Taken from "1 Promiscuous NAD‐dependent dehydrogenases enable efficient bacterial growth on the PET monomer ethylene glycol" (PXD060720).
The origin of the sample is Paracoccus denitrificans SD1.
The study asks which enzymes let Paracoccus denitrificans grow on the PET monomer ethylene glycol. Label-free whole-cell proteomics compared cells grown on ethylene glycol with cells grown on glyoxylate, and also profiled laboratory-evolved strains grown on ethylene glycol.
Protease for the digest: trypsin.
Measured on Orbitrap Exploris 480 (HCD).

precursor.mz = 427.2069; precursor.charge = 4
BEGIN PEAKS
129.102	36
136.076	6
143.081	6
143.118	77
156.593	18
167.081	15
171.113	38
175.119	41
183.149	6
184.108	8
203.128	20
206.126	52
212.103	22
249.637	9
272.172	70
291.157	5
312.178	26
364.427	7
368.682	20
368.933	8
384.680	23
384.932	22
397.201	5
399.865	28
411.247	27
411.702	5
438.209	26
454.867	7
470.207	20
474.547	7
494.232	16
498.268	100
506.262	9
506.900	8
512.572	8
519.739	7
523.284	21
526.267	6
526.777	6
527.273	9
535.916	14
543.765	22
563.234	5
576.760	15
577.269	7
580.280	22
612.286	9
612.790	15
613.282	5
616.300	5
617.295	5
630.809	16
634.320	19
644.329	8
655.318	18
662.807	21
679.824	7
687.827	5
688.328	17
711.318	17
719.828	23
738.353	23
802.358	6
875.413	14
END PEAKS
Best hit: VAPNTANVHM[Oxidation]EDVHR, very strong
Chemical formula: C70H112N24O24S
Theoretical neutral mass: 1704.8002 Da
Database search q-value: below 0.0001
Protein: Dihydroxy-acid dehydratase (ilvD, A1B673)
Taxon: Paracoccus denitrificans
Measured neutral mass: 1704.798 Da
Labelled peaks:
* 143.118 = a2
* 156.593 = y2(2+)
* 171.113 = b2
* 175.119 = y1
* 206.126 = y3(2+)
* 312.178 = y2
* 384.680 = y13(4+)
* 384.932 = y13(4+) isotope
* 411.247 = y3
* 438.209 = y7-64(2+)
* 470.207 = y7(2+)
* 512.572 = y13(3+)
* 519.739 = y8(2+)
* 526.267 = y4
* 576.760 = y9(2+)
* 580.280 = y10-64(2+)
* 612.286 = y10(2+)
* 630.809 = y11-64(2+)
* 655.318 = y5
* 662.807 = y11(2+)
* 687.827 = y12-64(2+)
* 711.318 = y12-17(2+)
* 719.828 = y12(2+)
* 738.353 = y6-64
* 802.358 = y6
* 875.413 = y7-64